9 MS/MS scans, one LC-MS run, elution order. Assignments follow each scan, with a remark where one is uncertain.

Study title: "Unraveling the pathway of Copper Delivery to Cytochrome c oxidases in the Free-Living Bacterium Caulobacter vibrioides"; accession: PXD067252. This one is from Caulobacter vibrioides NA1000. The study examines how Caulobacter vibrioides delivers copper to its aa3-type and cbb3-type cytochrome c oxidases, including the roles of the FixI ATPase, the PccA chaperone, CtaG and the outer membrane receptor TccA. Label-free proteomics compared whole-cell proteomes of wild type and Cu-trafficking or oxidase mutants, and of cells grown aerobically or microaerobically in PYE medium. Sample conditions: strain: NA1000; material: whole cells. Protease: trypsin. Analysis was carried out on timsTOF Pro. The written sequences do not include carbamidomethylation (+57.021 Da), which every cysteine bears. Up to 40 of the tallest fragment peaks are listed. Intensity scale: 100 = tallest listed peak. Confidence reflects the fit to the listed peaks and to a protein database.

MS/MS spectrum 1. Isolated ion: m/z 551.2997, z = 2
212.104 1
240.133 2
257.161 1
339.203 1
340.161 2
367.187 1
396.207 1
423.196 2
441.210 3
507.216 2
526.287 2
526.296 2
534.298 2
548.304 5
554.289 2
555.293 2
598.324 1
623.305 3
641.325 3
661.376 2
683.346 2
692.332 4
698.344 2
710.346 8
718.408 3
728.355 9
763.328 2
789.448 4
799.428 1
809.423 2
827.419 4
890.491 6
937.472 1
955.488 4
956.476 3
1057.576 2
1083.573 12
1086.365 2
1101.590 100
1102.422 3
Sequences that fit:
- QT[Dehydrated]TAGLSSVQK (probable)
Labelled peaks: 212.104 (b2), 257.161 (y2-H2O), 423.196 (b5-H2O), 441.210 (b5), 526.296 (a6), 548.304 (y5), 554.289 (b6), 623.305 (b7-H2O), 641.325 (b7), 661.376 (y6), 710.346 (b8-H2O), 718.408 (y7), 728.355 (b8), 789.448 (y8), 799.428 (a9), 809.423 (b9-H2O), 827.419 (b9), 890.491 (y9), 937.472 (b10-H2O), 955.488 (b10), 1101.590 (p)

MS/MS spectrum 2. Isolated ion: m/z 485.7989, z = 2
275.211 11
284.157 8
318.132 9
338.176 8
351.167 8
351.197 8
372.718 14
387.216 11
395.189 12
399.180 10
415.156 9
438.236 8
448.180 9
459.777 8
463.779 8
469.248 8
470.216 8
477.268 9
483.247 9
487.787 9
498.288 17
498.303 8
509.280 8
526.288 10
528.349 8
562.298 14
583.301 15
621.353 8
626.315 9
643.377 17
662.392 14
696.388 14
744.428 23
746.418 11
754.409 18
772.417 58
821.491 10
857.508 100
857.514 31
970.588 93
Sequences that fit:
- LLTDT[Dehydrated]LGKK (likely)
- LLTD[Dehydrated]TLGKK (unlikely)
Positional isomers that this scan does not fully resolve.
Labelled peaks (top candidate): 275.211 (y2), 372.718 (y7^2+), 526.288 (b5), 528.349 (y5), 621.353 (b6-H2O), 643.377 (y6), 696.388 (b7), 744.428 (y7), 857.508 (y8), 970.588 (p)

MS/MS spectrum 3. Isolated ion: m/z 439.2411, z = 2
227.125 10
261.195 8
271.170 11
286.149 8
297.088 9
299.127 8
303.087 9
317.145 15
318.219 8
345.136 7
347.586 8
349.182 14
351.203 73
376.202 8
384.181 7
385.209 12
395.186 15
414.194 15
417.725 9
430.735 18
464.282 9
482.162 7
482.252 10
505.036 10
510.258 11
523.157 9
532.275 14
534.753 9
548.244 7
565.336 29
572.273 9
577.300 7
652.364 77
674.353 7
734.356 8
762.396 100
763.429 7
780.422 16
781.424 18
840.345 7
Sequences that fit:
- PQSTLFGK (confident)
Labelled peaks: 317.145 (internal-QST), 351.203 (y3), 414.194 (b4), 430.735 (p-NH3^2+), 464.282 (y4), 510.258 (b5-NH3), 565.336 (y5), 652.364 (y6), 674.353 (b6), 780.422 (y7)

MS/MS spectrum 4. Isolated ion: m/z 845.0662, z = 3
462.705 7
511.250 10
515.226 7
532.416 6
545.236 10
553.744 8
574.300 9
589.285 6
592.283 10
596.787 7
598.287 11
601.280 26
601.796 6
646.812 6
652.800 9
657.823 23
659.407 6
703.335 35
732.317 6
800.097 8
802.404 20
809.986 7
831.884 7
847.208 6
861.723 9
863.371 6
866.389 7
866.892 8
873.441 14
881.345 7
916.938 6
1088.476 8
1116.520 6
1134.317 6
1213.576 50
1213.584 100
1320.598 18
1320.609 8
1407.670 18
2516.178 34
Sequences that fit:
- KAM[Oxidation]EQQN[Deamidated]GTTLTPDQAVEQGVDR (likely)
- KAM[Oxidation]EQQ[Deamidated]NGTTLTPDQAVEQGVDR (unlikely)
- KAM[Oxidation]EQ[Deamidated]QNGTTLTPDQAVEQGVDR (unlikely)
Positional isomers that this scan does not fully resolve.
Labelled peaks (top candidate): 511.250 (internal-PDQAV), 545.236 (b10-NH3^2+), 553.744 (b10^2+), 574.300 (y5), 598.287 (y11-H2O^2+), 601.280 (b11-H2O^2+), 657.823 (y12^2+), 703.335 (y6), 802.404 (y7), 866.389 (b16^2+), 866.892 (b16^2+ 13C), 873.441 (y8), 1088.476 (b10-H2O), 1116.520 (y10), 1213.584 (y11), 1320.609 (b12)

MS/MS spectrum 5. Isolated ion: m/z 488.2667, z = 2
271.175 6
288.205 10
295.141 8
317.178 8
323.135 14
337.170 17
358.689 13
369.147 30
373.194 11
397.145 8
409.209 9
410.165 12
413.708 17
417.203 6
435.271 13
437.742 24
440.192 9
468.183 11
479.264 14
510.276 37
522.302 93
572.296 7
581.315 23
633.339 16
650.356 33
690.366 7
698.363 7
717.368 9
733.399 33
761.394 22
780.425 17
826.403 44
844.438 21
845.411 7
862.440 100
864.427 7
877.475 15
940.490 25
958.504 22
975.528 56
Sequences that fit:
- LET[Dehydrated]QSFLR (probable)
Labelled peaks: 271.175 (y2-NH3), 288.205 (y2), 358.689 (y6-NH3^2+), 435.271 (y3), 479.264 (p-H2O^2+), 522.302 (y4), 633.339 (y5-NH3), 650.356 (y5), 733.399 (y6), 844.438 (y7-H2O), 845.411 (y7-NH3), 862.440 (y7), 975.528 (p)

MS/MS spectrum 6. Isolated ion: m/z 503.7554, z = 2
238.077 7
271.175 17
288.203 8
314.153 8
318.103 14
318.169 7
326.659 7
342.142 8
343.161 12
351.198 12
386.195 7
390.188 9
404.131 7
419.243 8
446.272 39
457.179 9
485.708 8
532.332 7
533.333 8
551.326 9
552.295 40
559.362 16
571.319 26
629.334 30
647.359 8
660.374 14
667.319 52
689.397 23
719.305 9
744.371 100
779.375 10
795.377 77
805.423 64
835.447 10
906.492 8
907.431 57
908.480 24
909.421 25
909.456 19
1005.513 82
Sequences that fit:
- VYDD[Dehydrated]LMLR (possible)
- VYD[Dehydrated]DLMLR (possible)
Positional isomers that this scan does not fully resolve.
Labelled peaks (top candidate): 271.175 (y2-NH3), 288.203 (y2), 419.243 (y3), 532.332 (y4), 629.334 (y5), 719.305 (b6), 744.371 (y6), 907.431 (y7)

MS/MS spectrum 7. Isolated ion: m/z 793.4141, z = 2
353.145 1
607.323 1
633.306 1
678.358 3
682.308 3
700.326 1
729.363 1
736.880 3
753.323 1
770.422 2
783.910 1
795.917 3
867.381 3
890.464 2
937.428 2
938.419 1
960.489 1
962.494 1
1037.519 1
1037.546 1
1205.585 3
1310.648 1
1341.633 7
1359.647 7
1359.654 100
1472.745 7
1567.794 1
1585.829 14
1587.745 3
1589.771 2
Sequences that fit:
- ILPGTDT[Dehydrated]EVANAFQK (unlikely)
- ILPGT[Dehydrated]DTEVANAFQK (unlikely)
- ILPGTD[Dehydrated]TEVANAFQK (unlikely)
- ILPGTDTE[Dehydrated]VANAFQK (unlikely)
Positional isomers that this scan does not fully resolve.
Labelled peaks (top candidate): 607.323 (y5), 678.358 (y6), 736.880 (y14^2+), 890.464 (b9-H2O), 1205.585 (y11), 1341.633 (y13-H2O), 1359.654 (y13), 1472.745 (y14), 1585.829 (p)

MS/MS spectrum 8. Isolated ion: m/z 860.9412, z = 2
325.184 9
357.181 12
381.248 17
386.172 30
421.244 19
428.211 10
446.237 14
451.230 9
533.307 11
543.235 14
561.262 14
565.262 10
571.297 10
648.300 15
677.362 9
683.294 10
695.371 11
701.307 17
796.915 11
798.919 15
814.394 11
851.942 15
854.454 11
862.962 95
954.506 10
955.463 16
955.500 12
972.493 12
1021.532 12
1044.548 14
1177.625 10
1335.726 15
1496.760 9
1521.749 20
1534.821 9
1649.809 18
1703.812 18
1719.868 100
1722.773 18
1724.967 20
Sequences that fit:
- ADAQPVLAGQAQWLN[Ammonia-loss]R (unlikely)
Labelled peaks: 325.184 (internal-QPV), 381.248 (internal-PVLA), 386.172 (b4), 565.262 (b6-NH3), 571.297 (y4), 677.362 (b7-H2O), 695.371 (b7), 851.942 (p-H2O^2+), 955.463 (y8), 1335.726 (y12), 1534.821 (y14), 1649.809 (y15)

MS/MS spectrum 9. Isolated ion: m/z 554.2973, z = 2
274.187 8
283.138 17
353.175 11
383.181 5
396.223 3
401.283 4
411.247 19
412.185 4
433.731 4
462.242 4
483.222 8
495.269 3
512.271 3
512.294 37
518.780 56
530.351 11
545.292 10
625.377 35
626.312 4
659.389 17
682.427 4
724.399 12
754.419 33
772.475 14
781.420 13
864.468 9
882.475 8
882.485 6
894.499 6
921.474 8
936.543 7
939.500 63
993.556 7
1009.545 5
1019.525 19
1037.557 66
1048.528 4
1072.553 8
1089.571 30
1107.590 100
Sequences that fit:
- APGQEITHVR (confident)
Labelled peaks: 274.187 (y2), 283.138 (internal-PGQ), 411.247 (y3), 412.185 (internal-PGQE), 483.222 (b5), 495.269 (y4-NH3), 512.294 (y4), 518.780 (y9^2+), 545.292 (p-H2O^2+), 625.377 (y5), 626.312 (internal-PGQEIT), 754.419 (y6), 864.468 (y7-H2O), 882.475 (y7), 939.500 (y8), 1019.525 (y9-NH3), 1107.590 (p)